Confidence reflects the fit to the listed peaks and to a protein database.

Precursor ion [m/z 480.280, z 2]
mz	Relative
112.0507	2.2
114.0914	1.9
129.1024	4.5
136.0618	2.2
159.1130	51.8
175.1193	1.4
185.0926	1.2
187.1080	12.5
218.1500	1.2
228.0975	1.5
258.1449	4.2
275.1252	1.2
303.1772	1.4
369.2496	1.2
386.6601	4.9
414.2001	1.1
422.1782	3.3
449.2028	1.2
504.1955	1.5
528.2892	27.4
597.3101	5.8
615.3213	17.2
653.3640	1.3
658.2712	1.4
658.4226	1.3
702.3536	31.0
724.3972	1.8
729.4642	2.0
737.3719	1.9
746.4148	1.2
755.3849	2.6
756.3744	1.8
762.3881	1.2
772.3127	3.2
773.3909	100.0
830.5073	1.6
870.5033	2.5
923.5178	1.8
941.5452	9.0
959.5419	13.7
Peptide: ETAQKIAKA
ID confidence: high, 90%
Could also be: -
Mods: none; Formula: C41H74N12O14; Monoisotopic mass: 958.5447 Da; Cleavages seen: 5 of 8; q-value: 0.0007; Neutral mass: 958.545 Da; Order not fixed by the main ion series: Q4-A7
Peak assignments: 218.1500 = y2+ | 658.4226 = y6+ | 729.4642 = y7+ | 830.5073 = y8+ | 870.5033 = b8+ | 653.3640 = b6-H2O+ | 724.3972 = b7-H2O+

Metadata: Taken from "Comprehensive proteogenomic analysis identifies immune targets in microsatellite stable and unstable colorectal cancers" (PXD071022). Sample species: Homo sapiens. No enzymatic digestion preceded the measurement of these peptides. Which instrument? Orbitrap Ascend.